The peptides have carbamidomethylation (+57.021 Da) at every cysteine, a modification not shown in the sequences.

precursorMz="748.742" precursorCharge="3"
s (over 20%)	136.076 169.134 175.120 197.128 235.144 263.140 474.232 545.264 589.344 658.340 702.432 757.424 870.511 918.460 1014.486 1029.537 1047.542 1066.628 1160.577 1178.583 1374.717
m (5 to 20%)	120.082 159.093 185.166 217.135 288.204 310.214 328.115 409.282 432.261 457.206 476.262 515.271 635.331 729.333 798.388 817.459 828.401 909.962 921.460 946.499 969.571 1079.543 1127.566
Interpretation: HGPIALIDETMPVIVIAPSDR
Reliability: almost certain
Modifications: none | Chemical formula: C100H166N26O30S | Calculated monoisotopic mass: 2243.1984 Da | Matched intensity: 70% | Cleavages seen: 14 of 20 | Protein match: Glutamine--fructose-6-phosphate aminotransferase [isomerizing] (glmS, Q577Y1) | Neutral mass: 2243.204 Da | Residues the ladder does not order: H1-A5, P18-D20
Marked peaks: PV-CO internal 169.134, y1 175.120, PV internal 197.128, PVI internal 310.214, PVIV internal 409.282, y4-NH3 457.206, y4 474.232, b5 476.262, b10-H2O^2 515.271, y5 545.264, b6 589.344, y6 658.340, b7 702.432, y7 757.424, b8 817.459, y8 870.511, b9 946.499, y9 969.571, b10-H2O 1029.537, b10 1047.542, y10 1066.628, b11-H2O 1160.577, b11 1178.583, b13 1374.717

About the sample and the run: The biological source of the sample is Brucella abortus. The sample: strain: 104-M; material: cells. Digestion was done with trypsin. Instrument of acquisition: Q Exactive.